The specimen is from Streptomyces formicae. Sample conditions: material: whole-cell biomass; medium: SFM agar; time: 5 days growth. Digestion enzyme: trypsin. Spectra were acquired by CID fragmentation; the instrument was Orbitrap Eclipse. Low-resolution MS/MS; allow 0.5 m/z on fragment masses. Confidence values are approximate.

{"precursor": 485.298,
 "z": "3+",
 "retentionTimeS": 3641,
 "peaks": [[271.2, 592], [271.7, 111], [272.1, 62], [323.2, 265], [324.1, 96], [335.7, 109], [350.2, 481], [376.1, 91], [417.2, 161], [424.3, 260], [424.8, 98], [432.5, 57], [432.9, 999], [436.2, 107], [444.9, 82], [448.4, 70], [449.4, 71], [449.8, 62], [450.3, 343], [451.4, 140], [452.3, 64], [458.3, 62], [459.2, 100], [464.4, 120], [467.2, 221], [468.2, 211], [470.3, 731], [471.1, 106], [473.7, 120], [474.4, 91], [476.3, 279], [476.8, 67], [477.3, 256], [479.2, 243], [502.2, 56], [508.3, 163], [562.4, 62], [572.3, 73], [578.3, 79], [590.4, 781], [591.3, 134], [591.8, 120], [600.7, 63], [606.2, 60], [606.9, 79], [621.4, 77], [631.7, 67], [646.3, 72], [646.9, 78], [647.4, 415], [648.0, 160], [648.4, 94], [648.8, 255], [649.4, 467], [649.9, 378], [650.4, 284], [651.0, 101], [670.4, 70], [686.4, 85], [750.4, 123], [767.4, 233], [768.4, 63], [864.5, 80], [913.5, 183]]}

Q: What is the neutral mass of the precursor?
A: The calculation (m/z − 1.00728) × 3 returns 1452.872 Da.

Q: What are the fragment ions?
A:
mz,ion
271.2,y(4)++
670.4,y(5)
335.7,y(5)++
767.4,y(6)
864.5,y(7)
432.9,y(7)++
376.1,b(1)
590.4,b(3)
913.5,b(6)
591.8,b(8)++
459.2,b(2)-H2O
572.3,b(3)-H2O
448.4,b(6)-H2O++
562.4,a(3)
591.3,b(3) isotope
768.4,y(6) isotope

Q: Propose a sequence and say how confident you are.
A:
1. (+304.21)-ATLPPELRPR | highly likely
2. (+304.21)-ATIPPELRPR | less likely

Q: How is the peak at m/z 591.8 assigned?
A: It is b(8)++ at m/z 591.8: the first 8 residues (ATLPPELR), charge 2+.